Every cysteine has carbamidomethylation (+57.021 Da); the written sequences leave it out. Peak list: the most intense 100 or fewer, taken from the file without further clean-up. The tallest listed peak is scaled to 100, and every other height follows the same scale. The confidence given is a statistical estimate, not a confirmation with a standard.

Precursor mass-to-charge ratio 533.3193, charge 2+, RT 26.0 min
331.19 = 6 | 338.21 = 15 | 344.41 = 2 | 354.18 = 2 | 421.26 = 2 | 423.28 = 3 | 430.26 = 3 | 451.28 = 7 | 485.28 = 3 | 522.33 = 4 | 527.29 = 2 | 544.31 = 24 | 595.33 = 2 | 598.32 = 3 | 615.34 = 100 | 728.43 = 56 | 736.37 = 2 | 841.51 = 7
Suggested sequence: [-17.0265]-QLLLANVSPK (prob. 99%)
Formula: C49H84N12O14 | Calculated mass: 1064.6230 Da | Precursor mass error: +1.0 ppm | Backbone bonds with an ion: 6 of 9 | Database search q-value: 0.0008 | Precursor neutral mass: 1064.624 Da
Fragment ions:
| m/z | ion |
|---|---|
| 331.19 | y3 |
| 338.21 | b3 |
| 421.26 | y8²⁺ |
| 430.26 | y4 |
| 451.28 | b4 |
| 522.33 | b5 |
| 527.29 | y5-NH3 |
| 544.31 | y5 |
| 598.32 | y6-NH3 |
| 615.34 | y6 |
| 728.43 | y7 |
| 841.51 | y8 |

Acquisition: Sample origin: Pythium sp. PV So7. Sample details: strain: Pi-S; material: cell-free culture filtrate; medium: Sabouraud dextrose broth; time: 7 days; treatment: 25 °C (ambient temperature). The protease here was trypsin. The instrument was Bruker Daltonics micrOTOF series.